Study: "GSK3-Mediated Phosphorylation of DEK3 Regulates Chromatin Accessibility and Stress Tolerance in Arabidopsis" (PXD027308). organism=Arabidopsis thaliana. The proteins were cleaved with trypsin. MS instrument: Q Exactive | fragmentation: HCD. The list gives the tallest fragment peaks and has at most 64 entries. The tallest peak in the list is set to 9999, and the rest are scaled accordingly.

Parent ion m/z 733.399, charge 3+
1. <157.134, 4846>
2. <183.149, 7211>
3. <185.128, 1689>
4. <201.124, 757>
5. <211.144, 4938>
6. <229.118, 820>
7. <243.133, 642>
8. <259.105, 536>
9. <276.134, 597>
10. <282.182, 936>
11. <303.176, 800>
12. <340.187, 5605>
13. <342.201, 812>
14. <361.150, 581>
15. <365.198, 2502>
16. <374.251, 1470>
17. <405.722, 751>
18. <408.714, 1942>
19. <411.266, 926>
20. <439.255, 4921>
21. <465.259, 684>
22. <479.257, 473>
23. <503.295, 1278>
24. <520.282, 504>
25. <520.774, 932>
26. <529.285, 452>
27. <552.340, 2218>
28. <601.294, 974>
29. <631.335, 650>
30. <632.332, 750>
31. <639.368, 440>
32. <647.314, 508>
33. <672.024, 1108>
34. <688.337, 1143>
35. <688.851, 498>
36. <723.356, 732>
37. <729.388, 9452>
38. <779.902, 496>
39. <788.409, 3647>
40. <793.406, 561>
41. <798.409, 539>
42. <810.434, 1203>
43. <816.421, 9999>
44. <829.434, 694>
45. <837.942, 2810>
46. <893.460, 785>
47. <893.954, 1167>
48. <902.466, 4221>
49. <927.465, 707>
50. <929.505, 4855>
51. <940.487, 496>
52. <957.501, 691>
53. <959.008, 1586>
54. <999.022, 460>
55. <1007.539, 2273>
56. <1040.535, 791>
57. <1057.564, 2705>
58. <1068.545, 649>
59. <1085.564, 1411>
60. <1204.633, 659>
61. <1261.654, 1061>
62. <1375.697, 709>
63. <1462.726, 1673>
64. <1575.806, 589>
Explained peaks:
157.134 a2
183.149 internal LP-CO
185.128 b2
201.124 internal IS
211.144 internal LP
229.118 internal EV
243.133 internal LE
259.105 internal SNG
276.134 internal FQ
282.182 b3
340.187 internal PLE
342.201 internal LEV
365.198 y6(2+)
374.251 y3
408.714 y7(2+)
439.255 internal PLEV
465.259 y8(2+)
503.295 y4
520.282 y9-H2O(2+)
520.774 y9-NH3(2+)
529.285 y9(2+)
552.340 internal PLEVI
631.335 y11(2+)
632.332 y5
639.368 internal PLEVIS
672.024 y18(3+)
723.356 y13-NH3(2+)
729.388 y6
779.902 y14-NH3(2+)
788.409 y14(2+)
798.409 y7-H2O
816.421 y7
829.434 y15-NH3(2+)
837.942 y15(2+)
893.460 y16-H2O(2+)
893.954 y16-NH3(2+)
902.466 y16(2+)
929.505 y8
959.008 y17(2+)
999.022 y18-NH3(2+)
1007.539 y18(2+)
1040.535 y9-NH3
1057.564 y9
1204.633 y10
1261.654 y11
1375.697 y12
1462.726 y13
1575.806 y14
First choice: ALPLEVISNGFQISPEEARK
Certainty: very strong
Modified residues: none; Elemental formula: C98H160N26O31; Calculated monoisotopic mass: 2197.1743 Da; Share of listed intensity explained: 89%; Cleavages seen: 16 of 19; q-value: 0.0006; Observed mass: 2197.175 Da; Residues whose order the peaks leave open: A1-L2, A18-K20